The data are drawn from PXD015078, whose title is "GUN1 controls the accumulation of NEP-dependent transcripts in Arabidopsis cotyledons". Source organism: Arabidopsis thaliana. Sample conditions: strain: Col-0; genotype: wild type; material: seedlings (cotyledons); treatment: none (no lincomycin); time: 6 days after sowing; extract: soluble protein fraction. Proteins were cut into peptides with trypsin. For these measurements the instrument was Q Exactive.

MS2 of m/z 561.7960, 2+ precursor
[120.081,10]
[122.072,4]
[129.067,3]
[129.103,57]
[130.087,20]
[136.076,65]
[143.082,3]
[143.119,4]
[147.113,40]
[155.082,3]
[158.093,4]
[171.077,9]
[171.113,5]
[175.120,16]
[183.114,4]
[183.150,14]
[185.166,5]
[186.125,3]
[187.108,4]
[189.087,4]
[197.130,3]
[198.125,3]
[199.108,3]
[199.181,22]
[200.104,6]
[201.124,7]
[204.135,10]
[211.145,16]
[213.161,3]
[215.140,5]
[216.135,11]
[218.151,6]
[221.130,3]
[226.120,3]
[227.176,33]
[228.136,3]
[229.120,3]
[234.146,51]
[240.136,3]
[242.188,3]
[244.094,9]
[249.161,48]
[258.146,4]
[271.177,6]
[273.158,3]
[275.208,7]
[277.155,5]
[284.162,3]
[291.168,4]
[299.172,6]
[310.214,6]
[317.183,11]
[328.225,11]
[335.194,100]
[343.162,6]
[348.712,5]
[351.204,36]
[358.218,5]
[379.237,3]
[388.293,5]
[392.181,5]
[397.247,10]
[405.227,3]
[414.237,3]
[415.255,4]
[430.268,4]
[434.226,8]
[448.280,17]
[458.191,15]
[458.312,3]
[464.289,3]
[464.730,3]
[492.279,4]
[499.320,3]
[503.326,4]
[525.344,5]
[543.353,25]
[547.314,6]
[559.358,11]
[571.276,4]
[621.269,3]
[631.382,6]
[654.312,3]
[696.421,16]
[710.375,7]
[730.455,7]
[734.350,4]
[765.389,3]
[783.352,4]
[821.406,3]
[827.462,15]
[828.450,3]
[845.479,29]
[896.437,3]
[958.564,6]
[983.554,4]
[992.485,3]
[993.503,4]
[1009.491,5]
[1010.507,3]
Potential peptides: {"LGNQYLSEAK": "99%"}
Mods: none | Molecular formula: C49H79N13O17 | Theoretical neutral mass: 1121.5717 Da | Precursor error: +5.1 ppm | Cleavages seen: 7 of 9 | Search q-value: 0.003 | Order taken from the database: N3-Q4, S7-E8
Peak annotations:
* 147.113 = y1 +K
* 218.151 = y2 +A
* 434.226 = y4 +SE
* 547.314 = y5 +L
* 710.375 = y6 +Y
* 1009.491 = y9 +GNQ
* 171.113 = b2 +LG
* 129.103 = y1-18
* 130.087 = y1-17
* 201.124 = y2-17
* 821.406 = y7-17
* 992.485 = y9-17
* 143.119 = a2
* 136.076 = Imm-Y